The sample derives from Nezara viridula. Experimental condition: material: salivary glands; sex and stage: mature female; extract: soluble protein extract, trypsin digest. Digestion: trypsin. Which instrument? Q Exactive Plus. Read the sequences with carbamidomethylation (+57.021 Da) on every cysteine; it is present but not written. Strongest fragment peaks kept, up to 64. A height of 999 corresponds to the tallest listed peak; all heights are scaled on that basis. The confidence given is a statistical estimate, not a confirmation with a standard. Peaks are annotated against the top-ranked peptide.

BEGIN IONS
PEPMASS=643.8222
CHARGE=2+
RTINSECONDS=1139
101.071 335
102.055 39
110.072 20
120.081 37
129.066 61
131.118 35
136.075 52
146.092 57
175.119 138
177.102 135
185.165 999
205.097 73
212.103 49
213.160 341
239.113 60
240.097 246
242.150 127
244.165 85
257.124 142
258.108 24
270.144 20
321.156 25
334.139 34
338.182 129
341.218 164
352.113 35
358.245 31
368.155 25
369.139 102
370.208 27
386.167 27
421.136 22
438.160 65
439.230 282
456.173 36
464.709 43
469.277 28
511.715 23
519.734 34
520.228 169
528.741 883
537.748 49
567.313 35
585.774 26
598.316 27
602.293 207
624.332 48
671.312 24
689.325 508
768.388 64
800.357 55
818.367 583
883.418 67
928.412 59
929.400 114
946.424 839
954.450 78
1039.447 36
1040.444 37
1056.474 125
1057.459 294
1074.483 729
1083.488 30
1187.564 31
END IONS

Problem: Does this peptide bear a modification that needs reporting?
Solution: No, nothing to report.

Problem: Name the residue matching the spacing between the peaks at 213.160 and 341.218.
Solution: That is a gap of 128.058, so it matches glutamine (Q) (residue mass 128.059).

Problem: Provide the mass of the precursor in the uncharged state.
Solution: It comes to 1285.630 Da, via (m/z − 1.00728) × 2.

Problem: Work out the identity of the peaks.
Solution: 175.119 = y1 +R, 338.182 = y2 +Y, 439.230 = y3 +T, 602.293 = y4 +Y, 689.325 = y5 +S, 818.367 = y6 +E, 946.424 = y7 +Q, 1074.483 = y8 +Q, 537.748 = y8 2+, 1187.564 = y9 +I, 213.160 = b2 +VI, 341.218 = b3 +Q, 469.277 = b4 +Q, 598.316 = b5 +E, 321.156 = y2-NH3, 671.312 = y5-H2O, 800.357 = y6-H2O, 928.412 = y7-H2O, 929.400 = y7-NH3, 464.709 = y7-H2O 2+, 1056.474 = y8-H2O, 1057.459 = y8-NH3, 528.741 = y8-H2O 2+, 585.774 = y9-NH3 2+, 185.165 = a2, 240.097 = QE-H2O internal, 242.150 = IQ internal, 257.124 = QQ internal, 258.108 = QE internal, 368.155 = QQE-H2O internal, 370.208 = IQQ internal, 386.167 = QQE internal, 101.071 = Q immonium, 102.055 = E immonium, 136.075 = Y immonium

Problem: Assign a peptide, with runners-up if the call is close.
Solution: VIQQESYTYR (almost certain)

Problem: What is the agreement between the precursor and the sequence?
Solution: Expected m/z 643.8224; deviation -0.3 ppm.